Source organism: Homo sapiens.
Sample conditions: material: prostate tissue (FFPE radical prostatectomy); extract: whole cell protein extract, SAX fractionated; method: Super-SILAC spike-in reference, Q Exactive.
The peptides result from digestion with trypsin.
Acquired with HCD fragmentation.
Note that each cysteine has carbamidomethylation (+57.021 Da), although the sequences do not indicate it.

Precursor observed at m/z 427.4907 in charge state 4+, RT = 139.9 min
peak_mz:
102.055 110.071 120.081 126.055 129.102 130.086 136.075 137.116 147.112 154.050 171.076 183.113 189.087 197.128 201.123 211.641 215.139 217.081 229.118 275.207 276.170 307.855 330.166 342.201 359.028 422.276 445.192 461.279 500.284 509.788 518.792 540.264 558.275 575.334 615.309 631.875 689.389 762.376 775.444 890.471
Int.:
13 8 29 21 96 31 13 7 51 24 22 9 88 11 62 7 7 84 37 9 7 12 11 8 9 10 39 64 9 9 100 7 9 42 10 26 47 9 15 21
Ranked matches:
1. SEIDLLDIRTEFKK, 99%
Elemental formula: C76H127N19O25
Mass error: +5.1 ppm
Organism: Homo sapiens
Residues the ladder does not order: S1-E2, I8-E11
Fragment annotation: [(147.112, "y1"), (275.207, "y2"), (422.276, "y3"), (211.641, "y3++"), (461.279, "y7++"), (307.855, "y7+++"), (518.792, "y8++"), (575.334, "y9++"), (631.875, "y10++"), (689.389, "y11++"), (217.081, "b2"), (330.166, "b3"), (445.192, "b4"), (558.275, "b5"), (129.102, "y1-H2O"), (130.086, "y1-NH3"), (509.788, "y8-H2O++"), (540.264, "b5-H2O"), (189.087, "a2"), (201.123, "ID-CO internal"), (229.118, "ID internal"), (276.170, "FK internal"), (342.201, "IDL internal"), (500.284, "IRTE internal"), (102.055, "imm E"), (120.081, "imm F")]